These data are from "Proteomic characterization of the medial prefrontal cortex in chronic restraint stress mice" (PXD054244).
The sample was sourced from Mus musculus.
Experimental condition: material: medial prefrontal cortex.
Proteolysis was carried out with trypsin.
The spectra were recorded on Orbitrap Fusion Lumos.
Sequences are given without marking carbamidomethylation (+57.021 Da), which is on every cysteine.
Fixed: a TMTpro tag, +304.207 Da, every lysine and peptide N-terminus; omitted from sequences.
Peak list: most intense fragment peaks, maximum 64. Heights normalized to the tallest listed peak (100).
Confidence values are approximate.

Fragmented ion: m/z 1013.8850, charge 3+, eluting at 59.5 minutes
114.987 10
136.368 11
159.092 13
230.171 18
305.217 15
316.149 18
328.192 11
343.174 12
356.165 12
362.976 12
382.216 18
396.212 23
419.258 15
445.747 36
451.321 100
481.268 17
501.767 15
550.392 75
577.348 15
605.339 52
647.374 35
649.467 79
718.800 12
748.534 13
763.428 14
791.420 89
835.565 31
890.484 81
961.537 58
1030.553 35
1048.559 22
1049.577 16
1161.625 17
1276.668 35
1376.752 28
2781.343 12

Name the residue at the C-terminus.
Lysine, symbol K.

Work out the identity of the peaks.
451.321 y1 +K, 550.392 y2 +V, 649.467 y3 +V, 748.534 y4 +V, 835.565 y5 +S, 419.258 b1 +N, 605.339 b2 +W, 791.420 b3 +W, 890.484 b4 +V, 961.537 b5 +A, 1048.559 b6 +S, 1161.625 b7 +I, 1276.668 b8 +D, 1030.553 b6-H2O, 577.348 a2, 763.428 a3, 316.149 int(SID), 159.092 imm. W, 305.217 whole tag

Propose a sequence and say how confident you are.
NWWVASIDVVENEEASASVVVK (confidence 0.99)

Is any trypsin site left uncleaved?
The peptide contains none.

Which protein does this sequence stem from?
Dihydropteridine reductase (Qdpr, Q8BVI4), residues 31 to 52.

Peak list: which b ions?
b1, b2, b3, b4, b5, b6, b7 and b8.